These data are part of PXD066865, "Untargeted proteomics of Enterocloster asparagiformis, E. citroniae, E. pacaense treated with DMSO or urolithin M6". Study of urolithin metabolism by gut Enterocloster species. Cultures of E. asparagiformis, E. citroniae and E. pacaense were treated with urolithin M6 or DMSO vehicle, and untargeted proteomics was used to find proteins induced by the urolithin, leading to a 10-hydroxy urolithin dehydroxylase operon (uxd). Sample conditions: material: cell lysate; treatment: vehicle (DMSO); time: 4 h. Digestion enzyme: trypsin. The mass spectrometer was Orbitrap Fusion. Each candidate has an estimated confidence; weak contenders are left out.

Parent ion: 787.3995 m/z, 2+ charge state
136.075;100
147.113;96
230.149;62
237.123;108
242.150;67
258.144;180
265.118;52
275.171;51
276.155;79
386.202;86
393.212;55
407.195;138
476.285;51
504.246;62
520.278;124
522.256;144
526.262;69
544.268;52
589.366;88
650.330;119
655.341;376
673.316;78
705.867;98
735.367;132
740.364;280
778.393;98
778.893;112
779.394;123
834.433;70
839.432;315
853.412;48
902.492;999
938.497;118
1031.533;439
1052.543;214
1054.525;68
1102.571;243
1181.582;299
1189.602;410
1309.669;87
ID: YTKENVVGYLMEK
P(correct): 0.99
Chemical formula: C71H112N16O22S | Theoretical neutral mass: 1572.7858 Da | Error: -0.8 ppm | Bond coverage: 11 of 12
Fragment annotation: Imm-Y 136.075 | y1 147.113 | internal-TK 230.149 | a2 237.123 | y2-H2O 258.144 | b2 265.118 | y2 276.155 | b3 393.212 | y3 407.195 | b4-H2O 504.246 | y4 520.278 | b4 522.256 | y11 2+ 655.341 | y12 2+ 705.867 | b6 735.367 | y6 740.364 | parent-H2O 2+ 778.393 | parent-NH3 2+ 778.893 | parent-NH3 2+ M+1 779.394 | b7 834.433 | y7 839.432 | y8 938.497 | y9 1052.543 | b9 1054.525 | y10 1181.582 | y11 1309.669
Probable co-eluting peptide: SGLQSAEPTDLTSIR (2+), giving b4 386.202 | y4 476.285 | b6 544.268 | y5 589.366 | b7 673.316 | y8 902.492 | y9 1031.533 | y10 1102.571 | y11 1189.602